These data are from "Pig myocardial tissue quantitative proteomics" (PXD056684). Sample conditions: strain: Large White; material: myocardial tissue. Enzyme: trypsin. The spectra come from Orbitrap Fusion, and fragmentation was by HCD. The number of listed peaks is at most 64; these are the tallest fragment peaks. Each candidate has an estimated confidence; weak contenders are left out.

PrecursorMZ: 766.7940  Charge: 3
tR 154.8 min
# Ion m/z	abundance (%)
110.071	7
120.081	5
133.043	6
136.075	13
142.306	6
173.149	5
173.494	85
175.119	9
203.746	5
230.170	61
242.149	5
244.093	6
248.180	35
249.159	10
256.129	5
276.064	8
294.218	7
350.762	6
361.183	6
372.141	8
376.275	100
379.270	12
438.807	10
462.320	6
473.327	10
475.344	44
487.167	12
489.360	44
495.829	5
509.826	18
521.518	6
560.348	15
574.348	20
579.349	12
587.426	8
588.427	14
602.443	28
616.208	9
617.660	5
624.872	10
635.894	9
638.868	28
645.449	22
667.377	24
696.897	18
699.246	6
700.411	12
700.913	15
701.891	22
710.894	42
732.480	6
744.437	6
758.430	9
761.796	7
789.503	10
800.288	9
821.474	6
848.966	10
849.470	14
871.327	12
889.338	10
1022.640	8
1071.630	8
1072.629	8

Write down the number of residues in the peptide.
14 residues in total.

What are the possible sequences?
(tmt)-K(tmt)LGFNEEGSLYILK(tmt) - 0.99

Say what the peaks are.
120.08 (imm(F)) | 136.08 (imm(Y)) | 230.17 (intact tag) | 244.09 (internal NE) | 294.22 (b1++) | 350.76 (b2++) | 376.28 (y1) | 379.27 (b3++) | 489.36 (y2) | 509.83 (b5++) | 574.35 (b6++) | 587.43 (b1) | 602.44 (y3) | 638.87 (b7++) | 667.38 (b8++) | 701.89 (b9-H2O++) | 710.89 (b9++) | 758.43 (b10-H2O++) | 848.97 (b11++) | 849.47 (b11++ M+1) | 1022.64 (y7)

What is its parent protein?
Calsequestrin (A0A8D0UHZ0), residues 105 to 118 (other genes whose proteins hold it: 18).

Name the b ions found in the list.
b1, b2, b3, b5, b6, b7, b8, b9 and b11.

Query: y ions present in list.
y1, y2, y3 and y7.